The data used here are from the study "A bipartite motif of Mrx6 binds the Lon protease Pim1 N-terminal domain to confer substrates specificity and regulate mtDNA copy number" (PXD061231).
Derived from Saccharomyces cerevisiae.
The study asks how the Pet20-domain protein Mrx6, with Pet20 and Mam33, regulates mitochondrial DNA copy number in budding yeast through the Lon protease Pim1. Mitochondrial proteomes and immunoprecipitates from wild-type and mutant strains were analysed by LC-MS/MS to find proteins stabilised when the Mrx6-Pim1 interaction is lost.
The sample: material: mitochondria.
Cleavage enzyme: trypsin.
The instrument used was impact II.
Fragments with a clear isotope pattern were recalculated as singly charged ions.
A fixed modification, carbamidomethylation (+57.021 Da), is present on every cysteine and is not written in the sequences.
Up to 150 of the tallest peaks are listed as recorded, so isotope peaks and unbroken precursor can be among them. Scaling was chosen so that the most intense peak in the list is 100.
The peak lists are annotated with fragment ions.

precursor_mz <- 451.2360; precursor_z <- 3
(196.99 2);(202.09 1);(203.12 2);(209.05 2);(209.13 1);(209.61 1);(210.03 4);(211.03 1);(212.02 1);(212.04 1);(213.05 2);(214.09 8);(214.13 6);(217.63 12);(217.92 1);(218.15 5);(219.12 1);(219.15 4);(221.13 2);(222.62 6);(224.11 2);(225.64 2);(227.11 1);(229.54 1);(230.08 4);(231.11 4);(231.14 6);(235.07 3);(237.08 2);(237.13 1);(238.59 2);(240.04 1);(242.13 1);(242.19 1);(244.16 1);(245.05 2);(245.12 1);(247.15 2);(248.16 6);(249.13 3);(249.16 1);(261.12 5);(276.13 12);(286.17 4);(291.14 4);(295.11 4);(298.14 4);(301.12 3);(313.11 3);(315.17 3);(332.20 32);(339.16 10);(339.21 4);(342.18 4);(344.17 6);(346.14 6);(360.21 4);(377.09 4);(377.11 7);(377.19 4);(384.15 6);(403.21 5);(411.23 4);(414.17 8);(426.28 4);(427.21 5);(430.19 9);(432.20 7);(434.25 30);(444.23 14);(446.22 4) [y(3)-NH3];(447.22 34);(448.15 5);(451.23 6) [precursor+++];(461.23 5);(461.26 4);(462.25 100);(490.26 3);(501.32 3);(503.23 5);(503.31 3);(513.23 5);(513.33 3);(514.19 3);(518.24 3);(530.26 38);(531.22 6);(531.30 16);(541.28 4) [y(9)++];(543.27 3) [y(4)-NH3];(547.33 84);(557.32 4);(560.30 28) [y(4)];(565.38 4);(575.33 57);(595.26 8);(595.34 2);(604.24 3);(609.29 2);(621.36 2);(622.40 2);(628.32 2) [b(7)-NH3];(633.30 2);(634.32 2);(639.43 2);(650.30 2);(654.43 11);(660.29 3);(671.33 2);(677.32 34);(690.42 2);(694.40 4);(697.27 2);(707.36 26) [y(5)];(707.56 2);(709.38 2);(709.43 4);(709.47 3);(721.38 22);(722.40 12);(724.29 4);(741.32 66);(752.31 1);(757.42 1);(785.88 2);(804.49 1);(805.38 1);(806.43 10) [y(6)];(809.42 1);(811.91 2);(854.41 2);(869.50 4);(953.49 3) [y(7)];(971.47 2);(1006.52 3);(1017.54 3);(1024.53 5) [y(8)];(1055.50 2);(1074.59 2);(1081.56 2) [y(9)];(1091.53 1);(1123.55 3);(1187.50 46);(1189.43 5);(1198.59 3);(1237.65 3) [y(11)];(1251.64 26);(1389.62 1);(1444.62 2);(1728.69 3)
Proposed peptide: NGVGAFVFPCRK [strong]
Modifications: only the fixed ones
Elemental formula: C61H94N18O15S
Precursor mass error: -0.4 ppm
Explained intensity: 8%
Bonds covered: 7 of 11
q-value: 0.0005
Source protein: Large ribosomal subunit protein mL43 (MRPL51, Q06090)
Position in protein: 14-25
Order not fixed by the main ion series: G2-V3, P9-K12